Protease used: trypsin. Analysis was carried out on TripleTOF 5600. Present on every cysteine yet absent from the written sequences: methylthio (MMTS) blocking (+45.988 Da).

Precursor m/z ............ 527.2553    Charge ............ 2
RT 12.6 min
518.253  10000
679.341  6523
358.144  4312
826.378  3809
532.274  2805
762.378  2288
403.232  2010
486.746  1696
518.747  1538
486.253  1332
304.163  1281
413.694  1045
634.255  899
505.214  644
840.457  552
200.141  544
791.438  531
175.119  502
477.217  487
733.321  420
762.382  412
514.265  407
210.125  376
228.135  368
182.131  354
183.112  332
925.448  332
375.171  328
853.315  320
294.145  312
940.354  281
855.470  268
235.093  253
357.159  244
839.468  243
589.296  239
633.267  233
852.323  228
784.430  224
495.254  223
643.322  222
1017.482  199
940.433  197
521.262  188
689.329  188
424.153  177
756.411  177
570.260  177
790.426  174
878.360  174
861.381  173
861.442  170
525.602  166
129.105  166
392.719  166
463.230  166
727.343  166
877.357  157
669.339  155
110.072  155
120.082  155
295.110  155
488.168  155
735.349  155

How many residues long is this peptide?
Residue count: 8.

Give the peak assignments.
175.119 y1, 304.163 y2, 403.232 y3, 532.274 y4, 679.341 y5, 826.378 y6, 413.694 y6++, 925.448 y7, 463.230 y7++, 228.135 b2, 375.171 b3, 514.265 y4-H2O, 762.382 y6-CH4SO, 210.125 b2-H2O, 357.159 b3-H2O, 358.144 b3-NH3, 505.214 b4-NH3, 633.267 b5-H2O, 634.255 b5-NH3, 733.321 b6-NH3, 861.381 b7-H2O, 200.141 a2, 495.254 prec-CH4SO++, 518.253 prec-H2O++, 518.747 prec-NH3++, 295.110 int M[Oxidation]F, 424.153 int M[Oxidation]FE, 120.082 Imm-F

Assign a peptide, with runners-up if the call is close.
QVM[Oxidation]FEVER
Match probability: 99%
Close rivals: none

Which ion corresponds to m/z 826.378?
The ion y6 gives the peak at m/z 826.378; it corresponds to the last 6 residues (MFEVER), charge 1+.

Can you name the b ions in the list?
b2 and b3.

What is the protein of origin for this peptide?
GMP phosphodiesterase delta subunit domain-containing protein (30M24.290, Q586Q9), residues 47 to 54.

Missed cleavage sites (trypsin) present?
No missed cleavages.